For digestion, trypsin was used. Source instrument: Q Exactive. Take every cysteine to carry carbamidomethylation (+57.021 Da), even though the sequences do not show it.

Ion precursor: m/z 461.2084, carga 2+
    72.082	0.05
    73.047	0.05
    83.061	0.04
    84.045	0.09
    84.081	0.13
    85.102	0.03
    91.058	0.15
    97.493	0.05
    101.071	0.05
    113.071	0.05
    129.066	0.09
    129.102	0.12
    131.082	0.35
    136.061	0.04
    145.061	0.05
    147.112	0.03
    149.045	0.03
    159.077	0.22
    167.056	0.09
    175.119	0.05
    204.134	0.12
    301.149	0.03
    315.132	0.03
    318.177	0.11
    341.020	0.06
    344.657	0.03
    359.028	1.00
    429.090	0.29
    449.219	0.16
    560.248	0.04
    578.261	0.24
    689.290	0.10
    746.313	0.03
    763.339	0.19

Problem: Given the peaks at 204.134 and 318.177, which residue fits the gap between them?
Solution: The residue mass of asparagine (N) is 114.043, which matches the gap of 114.043.

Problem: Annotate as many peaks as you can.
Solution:
131.082,a2
578.261,y5
159.077,b2
763.339,y7
449.219,y4
84.081,imm(K-17)
204.134,y2
129.102,y1-18
318.177,y3
689.290,y6-17
84.045,imm(E-18)
101.071,imm(Q)
560.248,y5-18
147.112,y1
746.313,y7-17
301.149,y3-17
344.657,y6-18^2
315.132,int. GQE

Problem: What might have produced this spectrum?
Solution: ASGQEMNGK (confidence 0.99)

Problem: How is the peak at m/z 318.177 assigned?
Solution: That's y3 at m/z 318.177, in other words the last 3 residues (NGK), charge 1+.

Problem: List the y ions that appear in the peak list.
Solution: y1, y2, y3, y4, y5 and y7.

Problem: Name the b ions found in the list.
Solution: b2.